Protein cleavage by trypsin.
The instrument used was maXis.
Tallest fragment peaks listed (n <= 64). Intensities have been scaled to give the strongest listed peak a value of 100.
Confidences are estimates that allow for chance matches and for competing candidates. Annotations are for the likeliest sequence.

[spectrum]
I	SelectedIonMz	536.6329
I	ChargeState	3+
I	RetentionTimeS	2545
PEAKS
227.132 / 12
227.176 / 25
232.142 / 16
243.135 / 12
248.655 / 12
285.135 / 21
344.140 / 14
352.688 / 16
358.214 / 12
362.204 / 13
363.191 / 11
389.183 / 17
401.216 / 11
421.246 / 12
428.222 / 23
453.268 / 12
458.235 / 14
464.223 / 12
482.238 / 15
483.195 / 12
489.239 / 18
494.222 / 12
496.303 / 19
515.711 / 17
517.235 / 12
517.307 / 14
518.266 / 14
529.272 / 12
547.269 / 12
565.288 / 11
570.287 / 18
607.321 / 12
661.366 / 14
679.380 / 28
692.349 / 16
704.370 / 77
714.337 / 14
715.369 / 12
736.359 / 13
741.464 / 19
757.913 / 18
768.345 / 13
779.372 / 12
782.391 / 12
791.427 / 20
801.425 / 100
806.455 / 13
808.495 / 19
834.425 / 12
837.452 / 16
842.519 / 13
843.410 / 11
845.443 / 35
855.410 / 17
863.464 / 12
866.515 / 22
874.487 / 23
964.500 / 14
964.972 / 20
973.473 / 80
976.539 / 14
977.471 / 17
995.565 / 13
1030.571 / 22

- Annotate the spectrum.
  232.14  y2 +GR
607.32  y5 +FLD
704.37  y6 +P
352.69  y6²⁺
801.43  y7 +P
401.22  y7²⁺
1030.57  y9 +TK
428.22  y11³⁺ +HD
227.18  b2 +LL
679.38  b6
661.37  b6-H2O
358.21  int PFL
482.24  int HDTK

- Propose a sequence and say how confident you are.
  LLVHDTKPPFLDGR
Assignment confidence: very strong, 99%
Alternatives: nothing close